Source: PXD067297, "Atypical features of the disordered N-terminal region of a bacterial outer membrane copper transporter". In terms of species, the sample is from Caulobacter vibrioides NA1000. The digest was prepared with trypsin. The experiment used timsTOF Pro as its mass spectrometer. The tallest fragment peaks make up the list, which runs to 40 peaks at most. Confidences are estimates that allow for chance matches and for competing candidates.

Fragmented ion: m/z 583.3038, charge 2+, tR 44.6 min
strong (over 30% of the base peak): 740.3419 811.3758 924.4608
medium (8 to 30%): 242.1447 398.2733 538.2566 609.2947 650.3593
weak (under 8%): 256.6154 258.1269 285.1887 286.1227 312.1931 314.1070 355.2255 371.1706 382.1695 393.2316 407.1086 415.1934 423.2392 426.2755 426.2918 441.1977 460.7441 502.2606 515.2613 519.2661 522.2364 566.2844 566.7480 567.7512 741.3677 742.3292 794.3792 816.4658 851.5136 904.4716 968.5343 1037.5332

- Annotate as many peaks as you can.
  423.2392 y3 | 538.2566 y4 | 609.2947 y5 | 740.3419 y6 | 811.3758 y7 | 924.4608 y8 | 1037.5332 y9 | 519.2661 y9^2 | 426.2755 b5 | 398.2733 a5

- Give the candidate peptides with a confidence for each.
  GALLAMADTFR, probability 0.99

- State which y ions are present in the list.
  y3, y4, y5, y6, y7, y8 and y9.

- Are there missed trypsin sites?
  No site was missed.

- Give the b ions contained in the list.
  b5.